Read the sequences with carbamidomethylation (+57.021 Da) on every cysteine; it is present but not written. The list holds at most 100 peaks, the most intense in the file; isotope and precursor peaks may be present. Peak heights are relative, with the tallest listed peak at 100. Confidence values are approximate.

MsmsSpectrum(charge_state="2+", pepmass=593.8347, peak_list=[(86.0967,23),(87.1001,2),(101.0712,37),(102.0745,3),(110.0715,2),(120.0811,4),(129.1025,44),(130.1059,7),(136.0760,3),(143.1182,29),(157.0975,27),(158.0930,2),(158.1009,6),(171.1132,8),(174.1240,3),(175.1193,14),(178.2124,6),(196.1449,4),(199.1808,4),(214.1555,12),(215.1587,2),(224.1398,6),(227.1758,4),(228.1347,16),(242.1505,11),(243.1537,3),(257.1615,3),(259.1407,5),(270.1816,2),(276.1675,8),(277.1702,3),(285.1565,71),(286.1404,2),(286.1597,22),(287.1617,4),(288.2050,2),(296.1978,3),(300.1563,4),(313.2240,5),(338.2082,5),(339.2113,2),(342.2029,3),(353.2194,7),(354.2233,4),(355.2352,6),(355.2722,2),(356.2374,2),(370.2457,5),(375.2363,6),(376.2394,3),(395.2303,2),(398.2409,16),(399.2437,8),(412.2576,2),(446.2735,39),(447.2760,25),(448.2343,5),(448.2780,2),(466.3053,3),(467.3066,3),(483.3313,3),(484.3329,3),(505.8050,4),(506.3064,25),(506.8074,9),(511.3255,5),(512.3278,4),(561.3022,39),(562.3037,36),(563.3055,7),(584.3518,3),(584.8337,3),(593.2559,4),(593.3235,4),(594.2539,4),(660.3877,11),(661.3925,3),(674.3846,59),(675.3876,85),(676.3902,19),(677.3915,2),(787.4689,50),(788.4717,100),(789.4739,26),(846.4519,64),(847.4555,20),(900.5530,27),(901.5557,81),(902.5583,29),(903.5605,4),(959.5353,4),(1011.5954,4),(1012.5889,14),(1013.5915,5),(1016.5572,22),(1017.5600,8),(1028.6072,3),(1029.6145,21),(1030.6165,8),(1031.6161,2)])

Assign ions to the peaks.
y1 +R 175.1193, y2 +I 288.2050, y3 +C 448.2343, y5 +VL 660.3877, y7 +GE 846.4519, y8 +I 959.5353, y9 +G 1016.5572, b2 +GI 171.1132, b3 +G 228.1347, b5 +IG 398.2409, y1-NH3 158.0930, a2 143.1182, a5 370.2457, prec-H2O 2+ 584.8337, int GEV 286.1404, int IGE 300.1563, int EVL 342.2029, Imm-L/I 86.0967, Imm-L/I 13C 87.1001, b5 13C 399.2437, y5 13C 661.3925, y7 13C 847.4555, y9 13C 1017.5600

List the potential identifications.
GIGIGEVLCIR, probability 0.99

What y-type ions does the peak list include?
y1, y2, y3, y5, y7, y8 and y9.

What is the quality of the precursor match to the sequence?
From the calculated m/z, 593.8343, an error of +0.7 ppm follows.